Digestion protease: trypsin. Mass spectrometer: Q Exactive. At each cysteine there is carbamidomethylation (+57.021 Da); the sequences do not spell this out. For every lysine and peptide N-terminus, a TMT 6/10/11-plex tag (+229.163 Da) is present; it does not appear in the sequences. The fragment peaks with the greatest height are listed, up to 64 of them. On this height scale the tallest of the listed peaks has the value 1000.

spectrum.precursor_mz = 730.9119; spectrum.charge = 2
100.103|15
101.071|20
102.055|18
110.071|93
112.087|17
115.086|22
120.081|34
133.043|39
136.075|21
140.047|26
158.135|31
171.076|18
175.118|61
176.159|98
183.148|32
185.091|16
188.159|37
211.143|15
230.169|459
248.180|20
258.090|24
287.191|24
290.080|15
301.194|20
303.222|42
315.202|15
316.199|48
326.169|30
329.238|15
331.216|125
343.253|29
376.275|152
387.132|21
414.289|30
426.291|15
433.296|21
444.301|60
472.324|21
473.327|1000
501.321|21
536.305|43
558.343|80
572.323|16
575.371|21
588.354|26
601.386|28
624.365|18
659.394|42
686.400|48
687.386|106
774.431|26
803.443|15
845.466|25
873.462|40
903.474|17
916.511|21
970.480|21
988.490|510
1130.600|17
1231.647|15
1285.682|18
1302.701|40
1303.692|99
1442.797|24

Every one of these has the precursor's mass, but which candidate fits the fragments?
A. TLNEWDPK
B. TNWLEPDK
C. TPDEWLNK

Which one? A, TLNEWDPK. b and y ions matched to peaks: 12 for A, 5 for B and 3 for C.

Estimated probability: 0.99
Ions assigned: 102.06 [imm. E] | 230.17 [tag ion] | 303.22 [a1] | 331.22 [b1] | 376.28 [y1] | 426.29 [b2-H2O] | 444.30 [b2] | 473.33 [y2] | 558.34 [b3] | 588.35 [y3] | 659.39 [a4] | 687.39 [b4] | 774.43 [y4] | 845.47 [a5] | 873.46 [b5] | 903.47 [y5] | 970.48 [b6-H2O] | 988.49 [b6] | 1130.60 [y7]